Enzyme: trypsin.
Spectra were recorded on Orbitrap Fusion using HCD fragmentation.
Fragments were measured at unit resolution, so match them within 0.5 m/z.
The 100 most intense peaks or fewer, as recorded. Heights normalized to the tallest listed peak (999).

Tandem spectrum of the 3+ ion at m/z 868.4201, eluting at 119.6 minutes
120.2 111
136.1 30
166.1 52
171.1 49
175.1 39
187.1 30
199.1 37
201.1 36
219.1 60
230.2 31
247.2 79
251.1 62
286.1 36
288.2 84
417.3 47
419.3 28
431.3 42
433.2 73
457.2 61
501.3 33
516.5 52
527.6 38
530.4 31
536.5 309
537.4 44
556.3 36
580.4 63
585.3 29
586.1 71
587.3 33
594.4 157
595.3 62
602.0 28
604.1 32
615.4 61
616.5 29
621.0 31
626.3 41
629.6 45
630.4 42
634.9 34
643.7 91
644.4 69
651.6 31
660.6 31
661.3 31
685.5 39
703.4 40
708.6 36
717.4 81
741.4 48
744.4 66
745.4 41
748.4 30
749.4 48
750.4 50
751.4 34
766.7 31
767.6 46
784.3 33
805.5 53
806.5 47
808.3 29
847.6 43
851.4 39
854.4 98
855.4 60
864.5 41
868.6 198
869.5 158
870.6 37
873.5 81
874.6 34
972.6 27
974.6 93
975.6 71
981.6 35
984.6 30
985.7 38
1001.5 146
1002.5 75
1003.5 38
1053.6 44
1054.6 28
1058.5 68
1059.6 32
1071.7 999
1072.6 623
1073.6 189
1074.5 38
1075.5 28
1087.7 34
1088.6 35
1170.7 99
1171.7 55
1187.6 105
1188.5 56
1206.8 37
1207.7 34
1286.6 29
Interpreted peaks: y9 at 1071.7 | y9 M+1 at 1072.6 | y9++ at 536.5 | b10++ at 594.4 | b8 at 1001.5 | imm. F at 120.2 | b10 at 1187.6 | y10 at 1170.7 | b7 at 854.4 | y8 at 974.6 | b11++ at 643.7 | y2 at 288.2 | b12++ at 717.4 | y7 at 873.5 | b8 M+1 at 1002.5 | y8 M+1 at 975.6 | b9 at 1058.5 | y6 at 744.4 | b2 at 251.1 | y5 at 615.4 | b10 M+1 at 1188.5 | y10 M+1 at 1171.7 | b6 at 741.4 | y3 at 417.3 | y9-H2O at 1053.6 | y6 M+1 at 745.4 | b5 at 626.3 | y1 at 175.1 | y7 M+1 at 874.6 | b9 M+1 at 1059.6 | y5 M+1 at 616.5 | b11 at 1286.6 | y9-H2O M+1 at 1054.6
Sequence: LHN(deam)MEDLFGEVM(ox)VPTEEVVEIR, probability 0.90
Modified residues: deamidation on N3 and oxidation on M12 | Elemental formula: C113H179N27O39S2 | Calculated monoisotopic mass: 2602.2295 Da | Error: +3.4 ppm | Bond coverage: 17 of 21 | Residues whose order the peaks leave open: L1-H2, N3-E5